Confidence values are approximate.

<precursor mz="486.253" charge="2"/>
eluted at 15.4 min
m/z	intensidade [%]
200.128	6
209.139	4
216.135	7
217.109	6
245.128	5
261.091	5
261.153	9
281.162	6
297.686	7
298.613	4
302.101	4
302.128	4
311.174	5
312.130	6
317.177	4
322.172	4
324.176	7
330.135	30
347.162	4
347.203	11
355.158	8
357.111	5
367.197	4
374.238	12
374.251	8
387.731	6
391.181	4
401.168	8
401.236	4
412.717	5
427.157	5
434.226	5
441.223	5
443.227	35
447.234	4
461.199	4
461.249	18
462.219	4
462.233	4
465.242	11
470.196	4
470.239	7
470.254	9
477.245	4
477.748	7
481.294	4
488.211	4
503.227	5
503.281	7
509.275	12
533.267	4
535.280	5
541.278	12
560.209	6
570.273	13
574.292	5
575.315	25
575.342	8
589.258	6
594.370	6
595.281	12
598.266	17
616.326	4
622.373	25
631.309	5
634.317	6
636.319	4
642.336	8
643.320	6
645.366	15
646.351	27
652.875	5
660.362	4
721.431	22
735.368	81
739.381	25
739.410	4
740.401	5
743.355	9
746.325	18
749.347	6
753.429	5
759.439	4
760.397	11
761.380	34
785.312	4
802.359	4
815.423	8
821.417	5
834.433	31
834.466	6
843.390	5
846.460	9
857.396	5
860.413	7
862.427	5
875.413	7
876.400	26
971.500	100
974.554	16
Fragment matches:
a(2) 209.139
y(3) 261.153
y(4) 374.238
prec-H2O 2+ 477.245
y(5) 503.281
b(5) 598.266
y(6) 634.317
y(7) 735.368
y(8) 834.433
Best hit: HVTMELGGK
Assignment confidence: secure
Also possible: none found
Theoretical neutral mass: 970.4906 Da | Explained intensity: 16% | Organism: Brucella abortus | Measured neutral mass: 970.491 Da | Order taken from the database: G7-K9

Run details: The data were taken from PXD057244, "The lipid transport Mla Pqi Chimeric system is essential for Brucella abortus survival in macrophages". The sample under study is from Brucella abortus. Sample conditions: material: cell lysate; extract: Strep-tag affinity pull-down of MpcA (MagStrep XT beads). The digestion used trypsin. Source instrument: timsTOF Pro.